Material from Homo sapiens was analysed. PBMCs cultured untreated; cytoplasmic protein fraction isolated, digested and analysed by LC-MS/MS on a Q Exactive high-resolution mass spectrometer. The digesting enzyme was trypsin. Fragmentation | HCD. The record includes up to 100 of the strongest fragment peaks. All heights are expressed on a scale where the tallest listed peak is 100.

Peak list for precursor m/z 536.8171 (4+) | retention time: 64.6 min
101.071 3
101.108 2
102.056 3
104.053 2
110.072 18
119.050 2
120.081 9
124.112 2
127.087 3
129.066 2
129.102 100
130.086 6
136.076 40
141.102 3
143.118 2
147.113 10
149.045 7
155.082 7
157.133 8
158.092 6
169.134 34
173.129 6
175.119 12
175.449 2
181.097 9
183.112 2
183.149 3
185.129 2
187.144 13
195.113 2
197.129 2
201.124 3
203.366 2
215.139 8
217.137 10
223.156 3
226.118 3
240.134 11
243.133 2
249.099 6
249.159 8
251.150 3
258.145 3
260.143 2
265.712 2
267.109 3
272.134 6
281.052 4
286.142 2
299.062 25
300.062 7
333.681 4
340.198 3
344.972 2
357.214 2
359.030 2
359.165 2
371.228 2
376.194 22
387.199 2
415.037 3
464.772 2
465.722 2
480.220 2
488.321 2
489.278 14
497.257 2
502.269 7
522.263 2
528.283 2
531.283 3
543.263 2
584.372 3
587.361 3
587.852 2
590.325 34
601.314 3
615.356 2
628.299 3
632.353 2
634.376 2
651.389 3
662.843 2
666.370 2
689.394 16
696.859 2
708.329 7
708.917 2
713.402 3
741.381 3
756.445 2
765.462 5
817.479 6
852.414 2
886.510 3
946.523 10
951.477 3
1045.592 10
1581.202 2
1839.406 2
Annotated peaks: 175.119 = y1, 376.194 = y3, 489.278 = y4, 590.325 = y5, 689.394 = y6, 817.479 = y7, 946.523 = y8, 1045.592 = y9, 587.361 = y10^2, 651.389 = y11^2, 708.917 = y12^2, 765.462 = y13^2, 886.510 = y15^2, 502.269 = b4, 615.356 = b5, 158.092 = y1-17, 272.134 = y2-17, 359.165 = y3-17, 464.772 = y8-18^2, 756.445 = y13-18^2, 217.137 = a2, 357.214 = internal-LDK, 371.228 = internal-KEI, 101.108 = immonium K, 102.056 = immonium E, 104.053 = immonium M
Call: LMKEILDKKVEKVTISNR
Match probability: 99%
Modifications: none
Formula: C94H170N26O28S
Calculated mass: 2143.2399 Da
Intensity explained: 29%
Cleavages seen: 14 of 17
Measured neutral mass: 2143.239 Da
Order not fixed by the main ion series: L1-K3, S16-N17